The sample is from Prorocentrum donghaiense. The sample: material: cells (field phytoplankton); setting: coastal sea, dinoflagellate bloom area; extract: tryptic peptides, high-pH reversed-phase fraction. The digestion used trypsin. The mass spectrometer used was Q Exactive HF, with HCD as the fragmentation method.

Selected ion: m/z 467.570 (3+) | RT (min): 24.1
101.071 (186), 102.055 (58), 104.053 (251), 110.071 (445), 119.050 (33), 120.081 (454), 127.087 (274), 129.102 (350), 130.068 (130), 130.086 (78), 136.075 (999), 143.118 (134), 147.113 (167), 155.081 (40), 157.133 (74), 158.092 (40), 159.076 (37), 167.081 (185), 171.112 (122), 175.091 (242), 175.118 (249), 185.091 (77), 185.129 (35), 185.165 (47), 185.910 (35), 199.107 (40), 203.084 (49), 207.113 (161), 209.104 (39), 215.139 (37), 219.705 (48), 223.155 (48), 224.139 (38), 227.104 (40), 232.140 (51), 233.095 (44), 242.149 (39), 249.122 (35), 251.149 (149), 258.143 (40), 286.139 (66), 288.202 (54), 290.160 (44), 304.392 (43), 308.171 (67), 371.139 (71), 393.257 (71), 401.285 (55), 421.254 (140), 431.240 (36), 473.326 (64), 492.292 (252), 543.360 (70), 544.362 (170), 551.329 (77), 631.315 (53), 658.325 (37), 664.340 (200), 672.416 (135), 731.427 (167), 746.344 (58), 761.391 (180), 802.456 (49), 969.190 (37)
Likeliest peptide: HLGIAYDEAHFK (confidence 99%)
Elemental formula: C65H93N17O18
Explained intensity: 45%
From protein: Selenoprotein O (PCOR1329_LOCUS40230, A0ABN9TLG8)
Location: 175-186
Order taken from the database: H1-L2, E8-A9, H10-F11
Labelled peaks: 102.055 E immonium, 110.071 H immonium, 120.081 F immonium, 129.102 y1-18, 130.086 y1-17, 136.075 Y immonium, 147.113 y1, 223.155 a2, 242.149 internal GIA, 251.149 b2, 290.160 b3-18, 308.171 b3, 393.257 a4, 421.254 b4, 431.240 y3, 492.292 b5, 631.315 y5, 746.344 y6